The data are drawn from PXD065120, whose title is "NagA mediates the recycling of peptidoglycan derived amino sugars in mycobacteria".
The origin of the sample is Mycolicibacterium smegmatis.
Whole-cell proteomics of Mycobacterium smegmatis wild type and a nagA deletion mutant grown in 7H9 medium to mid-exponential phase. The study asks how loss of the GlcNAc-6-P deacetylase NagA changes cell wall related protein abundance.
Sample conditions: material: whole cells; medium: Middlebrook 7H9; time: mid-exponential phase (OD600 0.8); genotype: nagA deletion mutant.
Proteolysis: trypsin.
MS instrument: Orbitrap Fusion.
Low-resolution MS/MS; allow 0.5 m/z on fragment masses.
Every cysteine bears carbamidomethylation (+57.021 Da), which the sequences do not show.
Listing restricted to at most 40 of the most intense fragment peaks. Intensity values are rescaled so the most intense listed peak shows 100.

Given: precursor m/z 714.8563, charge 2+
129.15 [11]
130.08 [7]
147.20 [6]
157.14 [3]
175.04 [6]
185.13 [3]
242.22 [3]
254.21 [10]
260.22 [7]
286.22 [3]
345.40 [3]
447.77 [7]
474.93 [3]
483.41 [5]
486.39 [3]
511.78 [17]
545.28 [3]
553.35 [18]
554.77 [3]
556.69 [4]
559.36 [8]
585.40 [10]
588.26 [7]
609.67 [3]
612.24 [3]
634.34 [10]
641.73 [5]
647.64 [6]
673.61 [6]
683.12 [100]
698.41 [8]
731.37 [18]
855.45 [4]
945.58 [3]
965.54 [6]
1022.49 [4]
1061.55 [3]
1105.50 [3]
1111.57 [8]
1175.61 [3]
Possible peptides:
  PRPGHADYAGM[Oxidation]LK (confidence 99%)
Modified residues: oxidation on M11
Formula: C62H97N19O18S
Precursor error: +0.1 ppm
Matched intensity: 29%
Source protein: Chorismate synthase (aroC, A0QWQ9)
Location: 110-122
Observed mass: 1427.698 Da
Residues the ladder does not order: P1-R2, P3-H5, A6-D7
Peak annotations: 129.15: y1-H2O, 147.20: y1, 242.22: y2-H2O, 254.21: b2, 260.22: y2, 447.77: b8^2, 545.28: b5, 585.40: b11^2, 698.41: y6, 731.37: b7, 965.54: b9, 1022.49: b10, 1061.55: y10-NH3, 1175.61: y11